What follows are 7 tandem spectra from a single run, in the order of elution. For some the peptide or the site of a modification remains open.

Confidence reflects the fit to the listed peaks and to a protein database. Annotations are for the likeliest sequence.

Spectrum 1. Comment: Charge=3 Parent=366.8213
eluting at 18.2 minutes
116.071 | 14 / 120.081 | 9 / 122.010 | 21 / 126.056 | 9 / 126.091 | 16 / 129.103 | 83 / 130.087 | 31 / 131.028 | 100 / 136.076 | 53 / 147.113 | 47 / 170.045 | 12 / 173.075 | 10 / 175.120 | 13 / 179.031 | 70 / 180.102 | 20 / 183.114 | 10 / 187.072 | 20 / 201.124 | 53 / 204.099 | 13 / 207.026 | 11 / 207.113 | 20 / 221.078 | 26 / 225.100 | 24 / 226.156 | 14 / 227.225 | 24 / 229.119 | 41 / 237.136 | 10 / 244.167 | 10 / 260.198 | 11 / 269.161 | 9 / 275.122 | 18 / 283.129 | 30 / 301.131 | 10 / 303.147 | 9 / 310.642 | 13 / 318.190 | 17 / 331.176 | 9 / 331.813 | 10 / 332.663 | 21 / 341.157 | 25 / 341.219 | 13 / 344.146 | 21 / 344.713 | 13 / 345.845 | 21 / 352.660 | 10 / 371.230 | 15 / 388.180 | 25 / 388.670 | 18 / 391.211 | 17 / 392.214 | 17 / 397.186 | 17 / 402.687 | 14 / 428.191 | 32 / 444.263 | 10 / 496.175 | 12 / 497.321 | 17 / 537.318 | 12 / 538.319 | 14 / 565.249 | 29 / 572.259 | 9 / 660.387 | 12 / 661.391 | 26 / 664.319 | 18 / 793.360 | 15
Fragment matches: y2 +NA = 204.10, y3 +H = 341.16, y4 +S = 428.19, y5 +H = 565.25, y5^2 = 283.13, y6 +V = 664.32, y6^2 = 332.66, y7 +E = 793.36, y7^2 = 397.19, b2 +GC[+45.9877] = 207.03, y2-17 = 187.07, y7-18^2 = 388.18, y7-17^2 = 388.67, a2 = 179.03
Match: GC[+45.9877]VEVHSHNA [0.90]

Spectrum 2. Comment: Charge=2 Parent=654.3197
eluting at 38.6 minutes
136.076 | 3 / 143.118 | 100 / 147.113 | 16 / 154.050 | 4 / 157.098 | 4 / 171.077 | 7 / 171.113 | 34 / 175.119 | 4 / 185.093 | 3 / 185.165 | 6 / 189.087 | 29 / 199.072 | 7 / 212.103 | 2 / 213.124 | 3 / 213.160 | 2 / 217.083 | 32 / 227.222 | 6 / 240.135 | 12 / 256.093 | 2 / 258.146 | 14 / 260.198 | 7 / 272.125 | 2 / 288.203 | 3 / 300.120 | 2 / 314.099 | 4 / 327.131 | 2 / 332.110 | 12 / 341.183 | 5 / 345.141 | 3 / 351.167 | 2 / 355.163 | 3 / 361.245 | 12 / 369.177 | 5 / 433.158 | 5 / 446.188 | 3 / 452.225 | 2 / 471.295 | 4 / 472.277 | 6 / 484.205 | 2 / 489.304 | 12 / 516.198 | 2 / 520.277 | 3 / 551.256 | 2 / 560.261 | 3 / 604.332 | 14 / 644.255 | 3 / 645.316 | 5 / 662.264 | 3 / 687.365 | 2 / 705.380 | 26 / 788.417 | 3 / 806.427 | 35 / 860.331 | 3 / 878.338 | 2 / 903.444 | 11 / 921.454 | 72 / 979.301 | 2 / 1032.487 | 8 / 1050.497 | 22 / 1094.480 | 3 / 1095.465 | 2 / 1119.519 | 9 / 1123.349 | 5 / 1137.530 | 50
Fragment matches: nothing assigned
Match: no reliable match

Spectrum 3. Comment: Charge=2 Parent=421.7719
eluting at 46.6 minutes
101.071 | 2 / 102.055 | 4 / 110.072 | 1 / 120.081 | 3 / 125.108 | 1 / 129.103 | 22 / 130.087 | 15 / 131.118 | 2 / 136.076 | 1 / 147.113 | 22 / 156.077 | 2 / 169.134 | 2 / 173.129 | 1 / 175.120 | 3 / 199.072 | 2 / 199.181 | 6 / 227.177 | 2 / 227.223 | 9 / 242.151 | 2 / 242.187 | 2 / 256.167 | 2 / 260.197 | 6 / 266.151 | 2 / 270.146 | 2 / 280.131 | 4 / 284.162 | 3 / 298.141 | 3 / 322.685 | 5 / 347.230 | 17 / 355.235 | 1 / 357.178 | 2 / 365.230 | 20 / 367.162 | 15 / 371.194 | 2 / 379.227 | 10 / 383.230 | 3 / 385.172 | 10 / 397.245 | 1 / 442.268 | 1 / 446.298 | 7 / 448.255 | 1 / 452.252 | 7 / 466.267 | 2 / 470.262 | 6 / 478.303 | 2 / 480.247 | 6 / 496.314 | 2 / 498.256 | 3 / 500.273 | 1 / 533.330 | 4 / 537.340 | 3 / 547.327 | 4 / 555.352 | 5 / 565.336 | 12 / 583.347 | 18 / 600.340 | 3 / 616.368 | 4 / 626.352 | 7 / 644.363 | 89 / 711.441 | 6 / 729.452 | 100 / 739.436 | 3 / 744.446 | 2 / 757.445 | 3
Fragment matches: y1 +K = 147.11, y2 +L = 260.20, y3 +S = 347.23, y4 +V = 446.30, y5 +S = 533.33, y6 +T[-18.0106] = 616.37, y7 +I = 729.45, y7^2 = 365.23, b2 +II = 227.18, b4 +T[-18.0106]S = 397.25, b5 +V = 496.31, b6 +S = 583.35, y1-18 = 129.10, y1-17 = 130.09, y2-18 = 242.19, y7-18 = 711.44, b5-18 = 478.30, b6-18 = 565.34, a2 = 199.18, a6 = 555.35, int IT[-18.0106]S-18 = 266.15, int T[-18.0106]SV = 270.15, int IT[-18.0106]S = 284.16, int T[-18.0106]SVS = 357.18, int IT[-18.0106]SV = 383.23
Match: IIT[-18.0106]SVSLK [0.90]
Calculated mass: 841.5273 Da
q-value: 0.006
Protein: Eukaryotic translation initiation factor 4 gamma 1a isoform X1 (eif4g1a, A0A8M3B020)

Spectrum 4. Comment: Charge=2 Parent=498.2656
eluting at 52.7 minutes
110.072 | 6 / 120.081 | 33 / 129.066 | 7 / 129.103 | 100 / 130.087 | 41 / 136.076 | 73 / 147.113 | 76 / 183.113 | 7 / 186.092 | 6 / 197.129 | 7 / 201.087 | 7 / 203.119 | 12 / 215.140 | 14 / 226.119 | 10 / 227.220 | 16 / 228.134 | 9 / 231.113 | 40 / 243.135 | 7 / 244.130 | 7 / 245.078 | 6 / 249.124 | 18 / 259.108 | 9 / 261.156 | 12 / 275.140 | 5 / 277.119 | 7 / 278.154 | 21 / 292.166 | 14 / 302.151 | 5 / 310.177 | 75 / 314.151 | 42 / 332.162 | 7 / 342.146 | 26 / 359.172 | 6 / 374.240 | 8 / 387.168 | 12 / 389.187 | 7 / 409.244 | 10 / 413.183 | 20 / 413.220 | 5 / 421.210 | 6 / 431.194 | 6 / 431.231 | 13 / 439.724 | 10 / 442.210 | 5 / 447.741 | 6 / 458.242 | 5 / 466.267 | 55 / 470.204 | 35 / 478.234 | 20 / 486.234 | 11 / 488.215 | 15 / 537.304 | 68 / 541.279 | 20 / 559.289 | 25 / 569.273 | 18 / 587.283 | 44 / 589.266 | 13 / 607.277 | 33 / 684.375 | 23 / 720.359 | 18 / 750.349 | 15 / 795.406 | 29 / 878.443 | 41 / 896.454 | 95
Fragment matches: y1 +K = 147.11, y2 +Y = 310.18, y3 +V = 409.24, y4 +G = 466.27, y5 +A = 537.30, y6 +F = 684.38, y8 +ET[-18.0106] = 896.45, b6 = 587.28, y1-18 = 129.10, y1-17 = 130.09, y2-18 = 292.17, y8-18 = 878.44, y8-18^2 = 439.72, b6-18 = 569.27, a6 = 559.29, int AG = 129.07, int T[-18.0106]F-28 = 203.12, int AGV = 228.13, int T[-18.0106]F = 231.11, int T[-18.0106]FA = 302.15, int T[-18.0106]FAG = 359.17, int ET[-18.0106]FA = 431.19, imm F = 120.08, imm Y = 136.08
Match: VET[-18.0106]FAGVYK [0.60] or VE[-18.0106]TFAGVYK [0.25]
Protein: Small ribosomal subunit protein eS7 (rps7, P62084)

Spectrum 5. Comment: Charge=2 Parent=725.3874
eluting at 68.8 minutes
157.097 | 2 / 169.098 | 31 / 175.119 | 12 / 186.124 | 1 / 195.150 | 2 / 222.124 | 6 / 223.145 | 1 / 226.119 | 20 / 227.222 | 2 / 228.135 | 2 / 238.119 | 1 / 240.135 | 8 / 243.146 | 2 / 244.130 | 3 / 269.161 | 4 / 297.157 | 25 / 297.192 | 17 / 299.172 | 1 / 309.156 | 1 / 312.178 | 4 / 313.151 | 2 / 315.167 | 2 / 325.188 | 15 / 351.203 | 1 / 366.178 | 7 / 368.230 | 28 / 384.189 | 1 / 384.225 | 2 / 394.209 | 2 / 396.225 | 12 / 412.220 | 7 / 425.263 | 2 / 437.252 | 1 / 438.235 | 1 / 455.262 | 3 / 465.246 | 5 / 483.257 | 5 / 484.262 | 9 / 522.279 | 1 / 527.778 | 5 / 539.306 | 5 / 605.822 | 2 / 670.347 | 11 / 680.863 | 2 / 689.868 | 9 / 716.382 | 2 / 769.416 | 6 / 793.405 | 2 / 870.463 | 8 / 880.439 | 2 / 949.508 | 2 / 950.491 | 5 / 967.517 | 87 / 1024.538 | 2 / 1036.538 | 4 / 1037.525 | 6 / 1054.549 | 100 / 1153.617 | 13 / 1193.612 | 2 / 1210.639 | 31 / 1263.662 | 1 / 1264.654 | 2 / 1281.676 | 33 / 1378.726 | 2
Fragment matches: y1 +R = 175.12, y2 +H = 312.18, y3 +L = 425.26, y4 +N = 539.31, y5 +M = 670.35, y6 +V = 769.42, y7 +T = 870.46, y8 +P = 967.52, y8^2 = 484.26, y9 +S = 1054.55, y9^2 = 527.78, y10 +V = 1153.62, y11 +G = 1210.64, y11^2 = 605.82, y12 +A = 1281.68, y13 +P = 1378.73, y13^2 = 689.87, b2 +AP = 169.10, b3 +A = 240.14, b4 +G = 297.16, b5 +V = 396.23, b6 +S = 483.26, y4-17 = 522.28, y8-18 = 949.51, y8-17 = 950.49, y9-18 = 1036.54, y9-17 = 1037.53, y11-17 = 1193.61, y12-18 = 1263.66, y12-17 = 1264.65, y13-18^2 = 680.86, b3-18 = 222.12, b6-18 = 465.25, a4 = 269.16, a5 = 368.23, a6 = 455.26, parent-18^2 = 716.38, int GV = 157.10, int PAG = 226.12, int NL = 228.14, int GVS = 244.13, int AGVS = 315.17, int PAGV = 325.19, int PAGVS = 412.22
Match: APAGVSPTVMNLHR [0.99]
Calculated mass: 1448.7558 Da
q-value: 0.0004

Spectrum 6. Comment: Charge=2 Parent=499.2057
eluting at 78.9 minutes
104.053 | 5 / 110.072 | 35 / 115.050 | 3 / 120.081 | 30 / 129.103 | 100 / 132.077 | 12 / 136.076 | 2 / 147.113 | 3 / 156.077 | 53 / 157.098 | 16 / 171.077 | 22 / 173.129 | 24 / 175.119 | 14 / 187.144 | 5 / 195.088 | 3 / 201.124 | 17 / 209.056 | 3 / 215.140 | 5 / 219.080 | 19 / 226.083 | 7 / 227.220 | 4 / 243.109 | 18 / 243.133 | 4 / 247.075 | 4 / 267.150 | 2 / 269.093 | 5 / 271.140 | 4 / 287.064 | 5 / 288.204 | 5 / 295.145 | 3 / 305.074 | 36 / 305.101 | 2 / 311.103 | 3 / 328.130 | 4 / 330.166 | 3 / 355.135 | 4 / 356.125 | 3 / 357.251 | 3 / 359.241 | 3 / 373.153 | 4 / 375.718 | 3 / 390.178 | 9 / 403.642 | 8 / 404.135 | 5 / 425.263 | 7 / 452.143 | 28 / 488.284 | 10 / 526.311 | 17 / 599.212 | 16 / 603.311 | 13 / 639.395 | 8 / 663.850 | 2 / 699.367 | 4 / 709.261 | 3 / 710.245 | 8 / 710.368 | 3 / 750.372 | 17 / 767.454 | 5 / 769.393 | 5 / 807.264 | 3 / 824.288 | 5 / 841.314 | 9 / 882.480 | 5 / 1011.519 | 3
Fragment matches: y1 +H = 156.08, y2 +C[+45.9877] = 305.07, y3 +F = 452.14, y4 +F = 599.21, y6 +NQ = 841.31, b2 +GV = 157.10, b3 +N = 271.14, y2-18 = 287.06, y5-17 = 710.25, y6-17 = 824.29, a2 = 129.10, int NQ = 243.11, int FF-28 = 267.15, int FF = 295.15, int NQF = 390.18, imm H = 110.07, imm F = 120.08
Match: GVNQFFC[+45.9877]H [0.90]

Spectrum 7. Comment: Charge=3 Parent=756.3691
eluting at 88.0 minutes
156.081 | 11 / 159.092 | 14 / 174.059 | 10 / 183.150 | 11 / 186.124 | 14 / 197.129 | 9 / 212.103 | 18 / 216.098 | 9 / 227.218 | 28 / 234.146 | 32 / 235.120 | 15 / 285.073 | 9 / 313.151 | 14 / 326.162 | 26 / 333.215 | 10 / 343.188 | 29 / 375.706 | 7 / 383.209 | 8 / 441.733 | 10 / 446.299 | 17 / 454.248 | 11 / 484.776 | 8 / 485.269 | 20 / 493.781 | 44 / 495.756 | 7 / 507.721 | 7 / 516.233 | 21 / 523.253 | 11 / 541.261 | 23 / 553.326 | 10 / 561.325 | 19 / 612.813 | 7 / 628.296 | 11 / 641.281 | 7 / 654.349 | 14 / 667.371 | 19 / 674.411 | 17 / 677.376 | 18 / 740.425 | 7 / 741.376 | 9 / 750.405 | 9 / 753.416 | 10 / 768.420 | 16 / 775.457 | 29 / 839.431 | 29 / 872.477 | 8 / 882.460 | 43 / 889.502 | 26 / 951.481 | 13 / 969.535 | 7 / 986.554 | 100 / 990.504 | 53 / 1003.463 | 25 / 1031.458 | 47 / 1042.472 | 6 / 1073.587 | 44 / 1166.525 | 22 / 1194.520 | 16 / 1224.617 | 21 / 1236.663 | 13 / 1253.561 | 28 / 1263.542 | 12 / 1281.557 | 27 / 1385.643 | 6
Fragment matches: y2 +SK = 234.15, y3 +V = 333.22, y4 +L = 446.30, y5 +D = 561.33, y6 +L = 674.41, y7 +T = 775.46, y8 +N = 889.50, y9 +P = 986.55, y9^2 = 493.78, y10 +S = 1073.59, y12 +C[+45.9877]Y = 1385.64, b2 +WR = 343.19, b4 +PL = 553.33, b5 +N = 667.37, b6 +T = 768.42, b7 +N = 882.46, b7^2 = 441.73, b8 +C[+45.9877] = 1031.46, b8^2 = 516.23, b9 +Y = 1194.52, b10 +S = 1281.56, b10^2 = 641.28, y8-17 = 872.48, y9-17 = 969.54, y9-18^2 = 484.78, y9-17^2 = 485.27, b2-17 = 326.16, b6-18 = 750.41, b6-18^2 = 375.71, b8-17^2 = 507.72, b10-18 = 1263.54, a6 = 740.43, a8 = 1003.46, a9 = 1166.53, a10 = 1253.56, int PN = 212.10, int NT = 216.10, int PNT = 313.15, int PNTLD = 541.26, int PNTLDL = 654.35, imm W = 159.09
Match: WRPLNTNC[+45.9877]YSPNTLDLVSK [0.90]
Protein: Uncharacterized protein LOC571939 precursor (LRBL, A7MBZ3)

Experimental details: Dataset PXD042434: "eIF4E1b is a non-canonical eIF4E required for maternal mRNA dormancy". Organism(s): Danio rerio. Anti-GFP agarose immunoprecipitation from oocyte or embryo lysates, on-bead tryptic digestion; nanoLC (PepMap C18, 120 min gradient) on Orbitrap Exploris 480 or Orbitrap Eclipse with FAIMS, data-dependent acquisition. Protein cleavage by trypsin. These are HCD spectra.